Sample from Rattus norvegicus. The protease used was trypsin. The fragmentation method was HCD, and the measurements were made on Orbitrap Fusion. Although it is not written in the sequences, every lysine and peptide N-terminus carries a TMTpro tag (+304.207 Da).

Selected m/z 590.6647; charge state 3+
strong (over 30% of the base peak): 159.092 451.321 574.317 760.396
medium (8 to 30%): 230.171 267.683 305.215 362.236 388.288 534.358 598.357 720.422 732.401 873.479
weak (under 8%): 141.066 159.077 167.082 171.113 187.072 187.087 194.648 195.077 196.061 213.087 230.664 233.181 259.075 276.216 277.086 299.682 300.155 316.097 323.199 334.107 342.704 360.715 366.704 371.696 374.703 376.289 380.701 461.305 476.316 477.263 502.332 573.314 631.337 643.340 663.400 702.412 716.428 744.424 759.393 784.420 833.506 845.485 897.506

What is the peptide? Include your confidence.
GPDWILGEM(ox)K [confident, 99%]

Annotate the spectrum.
mz,ion
159.077,int GE-CO
159.092,immonium W
171.113,int LG
187.072,int GE
213.087,int PD
259.075,int EM(ox)-H2O
267.683,y2-CH4SO 2+
277.086,int EM(ox)
299.682,y2 2+
300.155,int LGE
305.215,whole tag
316.097,int GEM(ox)-H2O
334.107,int GEM(ox)
362.236,b1
451.321,y1
534.358,y2-CH4SO
574.317,b3
598.357,y2
663.400,y3-CH4SO
720.422,y4-CH4SO
732.401,a4
760.396,b4
784.420,y4
833.506,y5-CH4SO
845.485,a5
873.479,b5
897.506,y5

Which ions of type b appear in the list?
b1, b3, b4 and b5.